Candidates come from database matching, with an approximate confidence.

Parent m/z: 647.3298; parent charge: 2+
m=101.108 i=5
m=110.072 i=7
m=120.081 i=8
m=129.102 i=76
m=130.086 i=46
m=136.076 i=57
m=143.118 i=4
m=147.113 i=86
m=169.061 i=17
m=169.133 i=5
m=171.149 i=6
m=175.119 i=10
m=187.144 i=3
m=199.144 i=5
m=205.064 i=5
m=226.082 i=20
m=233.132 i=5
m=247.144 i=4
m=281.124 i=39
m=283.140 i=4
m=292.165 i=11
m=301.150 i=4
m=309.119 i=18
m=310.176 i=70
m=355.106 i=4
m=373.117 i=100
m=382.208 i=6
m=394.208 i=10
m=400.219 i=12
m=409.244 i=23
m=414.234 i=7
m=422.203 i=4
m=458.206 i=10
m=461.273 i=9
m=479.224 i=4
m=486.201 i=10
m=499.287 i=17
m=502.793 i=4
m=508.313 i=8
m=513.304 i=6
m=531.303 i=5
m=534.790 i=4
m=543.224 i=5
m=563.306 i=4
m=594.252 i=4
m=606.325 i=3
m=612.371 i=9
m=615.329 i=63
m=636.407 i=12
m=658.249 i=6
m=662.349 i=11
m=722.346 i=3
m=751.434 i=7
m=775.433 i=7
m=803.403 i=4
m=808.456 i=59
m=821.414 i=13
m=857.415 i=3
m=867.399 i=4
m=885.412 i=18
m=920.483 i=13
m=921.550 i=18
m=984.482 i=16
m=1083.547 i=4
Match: AN[Ammonia-loss]GM[Oxidation]IGDKVVYK
Confidence: moderate
Neutral mass: 1292.645 Da
Peak identities: 101.108 imm(K), 129.102 y1-H2O, 130.086 y1-NH3, 136.076 imm(Y), 147.113 y1, 169.061 b2, 171.149 internal VV-CO, 199.144 internal VV, 205.064 internal GM[Oxidation], 226.082 b3, 292.165 y2-H2O, 301.150 internal GDK, 309.119 b4-CH4SO, 310.176 y2, 355.106 b4-H2O, 373.117 b4, 400.219 internal GDKV, 409.244 y3, 414.234 internal IGDK, 422.203 b5-CH4SO, 458.206 a5, 461.273 y8(2+), 479.224 b6-CH4SO, 486.201 b5, 502.793 y9-CH4SO(2+), 508.313 y4, 531.303 y10-CH4SO(2+), 534.790 y9(2+), 543.224 b6, 563.306 y10(2+), 594.252 b7-CH4SO, 615.329 parent-CH4SO(2+), 636.407 y5, 658.249 b7, 722.346 b8-CH4SO, 751.434 y6, 808.456 y7, 821.414 b9-CH4SO, 857.415 a9, 867.399 b9-H2O, 885.412 b9, 920.483 b10-CH4SO, 984.482 b10, 1083.547 b11-CH4SO

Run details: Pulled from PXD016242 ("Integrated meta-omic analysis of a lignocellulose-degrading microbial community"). Experimental condition: organism: SEM1b microbial consortium (Ruminiclostridium thermocellum, Coprothermobacter proteolyticus, Methanothermobacter thermautotrophicus and others); material: cells from culture; medium: spruce cellulose medium; time: 23 h. Digestion enzyme: trypsin. Mass spectrometer Q Exactive, fragmentation HCD.